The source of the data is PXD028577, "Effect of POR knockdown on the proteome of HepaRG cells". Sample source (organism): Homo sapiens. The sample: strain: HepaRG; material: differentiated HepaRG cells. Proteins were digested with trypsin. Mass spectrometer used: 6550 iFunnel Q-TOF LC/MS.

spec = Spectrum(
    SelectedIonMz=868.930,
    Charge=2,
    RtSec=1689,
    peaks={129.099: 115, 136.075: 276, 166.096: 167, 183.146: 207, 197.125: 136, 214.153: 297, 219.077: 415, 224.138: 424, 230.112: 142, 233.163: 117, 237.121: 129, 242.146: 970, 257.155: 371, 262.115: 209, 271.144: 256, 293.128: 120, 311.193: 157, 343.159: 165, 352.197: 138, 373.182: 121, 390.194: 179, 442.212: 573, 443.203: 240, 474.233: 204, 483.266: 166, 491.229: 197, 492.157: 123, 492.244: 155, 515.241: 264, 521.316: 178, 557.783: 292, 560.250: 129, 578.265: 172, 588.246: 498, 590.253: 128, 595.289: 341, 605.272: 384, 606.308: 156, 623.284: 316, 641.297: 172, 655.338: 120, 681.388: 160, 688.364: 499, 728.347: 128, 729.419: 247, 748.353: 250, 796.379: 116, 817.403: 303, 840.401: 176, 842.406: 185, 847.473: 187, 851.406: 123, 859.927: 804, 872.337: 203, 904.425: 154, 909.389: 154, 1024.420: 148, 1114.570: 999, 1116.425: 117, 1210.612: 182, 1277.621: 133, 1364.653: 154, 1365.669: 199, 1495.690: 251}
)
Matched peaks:
136.075: imm. Y
214.153: a2+
219.077: MS internal
224.138: b2-H2O+
242.146: b2+
373.182: b3+
390.194: y3+
442.212: b4-H2O+
557.783: y10++
595.289: a5+
605.272: b5-H2O+
623.284: b5+
688.364: y6+
748.353: y13++
796.379: y14-NH3++
817.403: y7+
859.927: precursor-H2O++
904.425: y8+
1114.570: y10+
1277.621: y11+
1364.653: y12+
1495.690: y13+
Proposed peptide: QLMSYPLSEGQLDQK
Confidence: high
Modified residues: none
Molecular formula: C75H121N19O26S
Calculated monoisotopic mass: 1735.8451 Da
Matched intensity: 52%
Source protein: Liver carboxylesterase 1 (CES1, P23141)
Residues: 362-376
Taxon: Homo sapiens
Order not shown by the fragments: Q1-L2, P6-L7, G10-L12, D13-K15